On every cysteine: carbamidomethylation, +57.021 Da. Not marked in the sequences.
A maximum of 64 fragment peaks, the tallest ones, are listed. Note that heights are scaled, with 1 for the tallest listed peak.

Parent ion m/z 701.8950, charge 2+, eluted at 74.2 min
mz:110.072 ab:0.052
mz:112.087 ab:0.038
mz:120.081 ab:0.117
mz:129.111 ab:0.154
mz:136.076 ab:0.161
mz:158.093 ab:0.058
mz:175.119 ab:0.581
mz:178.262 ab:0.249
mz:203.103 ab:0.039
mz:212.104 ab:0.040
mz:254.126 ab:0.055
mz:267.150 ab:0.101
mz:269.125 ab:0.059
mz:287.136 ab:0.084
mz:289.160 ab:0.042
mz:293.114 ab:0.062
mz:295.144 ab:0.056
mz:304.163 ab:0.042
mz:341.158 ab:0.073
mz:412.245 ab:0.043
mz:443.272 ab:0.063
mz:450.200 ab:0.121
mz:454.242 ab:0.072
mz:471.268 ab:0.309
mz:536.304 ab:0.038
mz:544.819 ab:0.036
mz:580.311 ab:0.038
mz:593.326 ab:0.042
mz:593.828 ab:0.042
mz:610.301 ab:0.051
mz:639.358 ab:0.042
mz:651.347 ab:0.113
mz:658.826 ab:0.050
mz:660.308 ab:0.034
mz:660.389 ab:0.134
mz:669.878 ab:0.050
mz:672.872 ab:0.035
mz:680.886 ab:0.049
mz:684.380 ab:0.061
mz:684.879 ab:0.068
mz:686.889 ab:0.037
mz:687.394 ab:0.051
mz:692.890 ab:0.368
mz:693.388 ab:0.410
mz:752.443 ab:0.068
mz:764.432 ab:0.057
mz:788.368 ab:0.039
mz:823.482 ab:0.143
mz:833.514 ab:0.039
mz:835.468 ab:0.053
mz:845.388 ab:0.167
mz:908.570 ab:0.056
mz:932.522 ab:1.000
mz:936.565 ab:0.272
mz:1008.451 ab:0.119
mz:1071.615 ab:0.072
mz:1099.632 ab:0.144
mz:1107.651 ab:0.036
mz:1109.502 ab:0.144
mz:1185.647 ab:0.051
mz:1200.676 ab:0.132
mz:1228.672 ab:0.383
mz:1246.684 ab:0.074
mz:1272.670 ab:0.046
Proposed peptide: LSNRPAIALYER
Probability: 50%
Alternatives: ISNRPAIALYER - 50%
The sequence fits with Ile and with Leu.
Observed mass: 1401.775 Da
Matched peaks (best match):
mz,ion
932.522,y8
175.119,y1
693.388,precursor-NH3^2
1228.672,b11
692.890,precursor-H2O^2
471.268,b4
936.565,b9
136.076,imm Y
1099.632,b10
823.482,b8
1200.676,a11
450.200,y3-NH3
651.347,y5
287.136,y2-NH3
454.242,b4-NH3
752.443,b7
443.272,a4
293.114,YE internal
158.093,y1-NH3
764.432,y6
908.570,a9
835.468,y7
1185.647,y10-NH3
1272.670,y11-NH3
412.245,b8^2
639.358,b6
304.163,y2
593.828,y10-NH3^2 iso1
593.326,y10-NH3^2
580.311,y4
112.087,imm R-NH3
536.304,y9-NH3^2
544.819,y9^2
Another precursor seems to contribute: FFTYGQNAQGDR [z=2] - b2 295.144, y6 660.308, y7 788.368, y8 845.388, y9 1008.451, y10 1109.502

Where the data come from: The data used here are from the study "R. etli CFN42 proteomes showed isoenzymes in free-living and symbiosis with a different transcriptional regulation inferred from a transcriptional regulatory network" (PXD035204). In terms of species, the sample is from Rhizobium etli CFN 42. Recorded for this sample: strain: CFN42; material: free-living cells; setting: free-living culture; time: 6 h growth; medium: minimal medium with ammonium chloride and succinate. The peptides come from proteins digested with trypsin. MS/MS on LTQ, fragmentation by HCD.